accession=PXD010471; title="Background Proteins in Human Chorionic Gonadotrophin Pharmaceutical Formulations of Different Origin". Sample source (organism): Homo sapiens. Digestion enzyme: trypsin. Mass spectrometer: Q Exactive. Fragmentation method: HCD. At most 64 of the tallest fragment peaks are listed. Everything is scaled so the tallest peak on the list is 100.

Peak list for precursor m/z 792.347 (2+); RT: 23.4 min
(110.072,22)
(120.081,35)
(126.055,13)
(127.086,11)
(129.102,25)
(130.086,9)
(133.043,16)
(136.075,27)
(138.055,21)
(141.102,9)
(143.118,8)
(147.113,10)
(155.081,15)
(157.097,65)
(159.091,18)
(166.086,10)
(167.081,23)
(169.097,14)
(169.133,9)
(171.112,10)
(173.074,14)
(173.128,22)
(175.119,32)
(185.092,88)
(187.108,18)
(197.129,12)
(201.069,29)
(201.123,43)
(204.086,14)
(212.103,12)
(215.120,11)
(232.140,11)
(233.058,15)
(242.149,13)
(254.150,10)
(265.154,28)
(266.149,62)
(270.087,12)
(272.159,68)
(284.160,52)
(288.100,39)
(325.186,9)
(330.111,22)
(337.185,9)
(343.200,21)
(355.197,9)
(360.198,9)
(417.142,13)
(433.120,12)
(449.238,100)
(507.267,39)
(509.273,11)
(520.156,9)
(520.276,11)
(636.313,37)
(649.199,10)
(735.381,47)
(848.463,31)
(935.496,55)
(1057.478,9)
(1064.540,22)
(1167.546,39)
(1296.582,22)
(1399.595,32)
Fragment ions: 175.119 y1, 232.140 y2, 360.198 y3, 507.267 y4, 636.313 y5, 735.381 y6, 848.463 y7, 935.496 y8, 1064.540 y9, 1167.546 y10, 1296.582 y11, 1399.595 y12, 185.092 b2, 288.100 b3, 417.142 b4, 520.156 b5, 649.199 b6, 167.081 b2-H2O, 270.087 b3-H2O, 157.097 a2, 173.074 int PC-CO, 173.128 int SL-CO, 201.069 int PC, 201.123 int SL, 233.058 int CE, 330.111 int PCE, 433.120 int PCEC, 120.081 immonium F
Putative peptide: SPCECESLVEFQGR
Reliability: 99%
PTMs: none
Formula: C65H102N18O24S2
Explained intensity: 53%
Backbone bonds with an ion: 12 of 13
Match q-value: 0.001
Source protein: Matrilin-4 (MATN4, O95460)
Residues whose order the peaks leave open: S1-P2